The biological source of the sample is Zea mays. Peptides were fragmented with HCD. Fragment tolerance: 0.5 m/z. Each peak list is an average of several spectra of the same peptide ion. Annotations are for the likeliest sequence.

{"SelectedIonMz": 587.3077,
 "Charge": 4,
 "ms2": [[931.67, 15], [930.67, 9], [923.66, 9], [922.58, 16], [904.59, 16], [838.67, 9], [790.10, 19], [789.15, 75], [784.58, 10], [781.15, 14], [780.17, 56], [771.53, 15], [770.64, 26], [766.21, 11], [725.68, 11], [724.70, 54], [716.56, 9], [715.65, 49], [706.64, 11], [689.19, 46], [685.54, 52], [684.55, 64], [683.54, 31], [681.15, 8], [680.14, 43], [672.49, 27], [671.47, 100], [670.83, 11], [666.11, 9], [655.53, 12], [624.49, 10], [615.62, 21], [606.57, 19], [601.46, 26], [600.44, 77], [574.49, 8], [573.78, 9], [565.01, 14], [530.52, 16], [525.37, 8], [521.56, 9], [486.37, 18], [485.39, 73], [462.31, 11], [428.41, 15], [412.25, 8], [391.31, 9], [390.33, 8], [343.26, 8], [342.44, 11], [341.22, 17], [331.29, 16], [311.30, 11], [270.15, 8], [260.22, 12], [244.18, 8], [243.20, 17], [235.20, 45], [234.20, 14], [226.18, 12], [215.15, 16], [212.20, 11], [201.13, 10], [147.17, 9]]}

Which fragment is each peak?
147.17 = y1; 260.22 = y2; 331.29 = y3; 428.41 = y4; 485.39 = y5; 600.44 = y6; 671.47 = y7; 770.64 = y8; 235.20 = b2; 462.31 = b4; 922.58 = b8; 530.52 = b9++; 624.49 = b11++; 689.19 = b12++; 724.70 = b13++; 789.15 = b14++; 838.67 = b15++; 931.67 = b17++; 904.59 = b8-H2O; 680.14 = b12-H2O++; 715.65 = b13-H2O++; 780.17 = b14-H2O++; 243.20 = y2-NH3 or y5++; 486.37 = y5 13C; 601.46 = y6 13C; 672.49 = y7 13C; 771.53 = y8 13C; 923.66 = b8 13C

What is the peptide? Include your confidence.
#1 HPNILSFLHSTEAEVADGPAIK	99%

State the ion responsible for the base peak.
The annotation at m/z 671.47 is y7, which stands for the last 7 residues (ADGPAIK), charge 1+.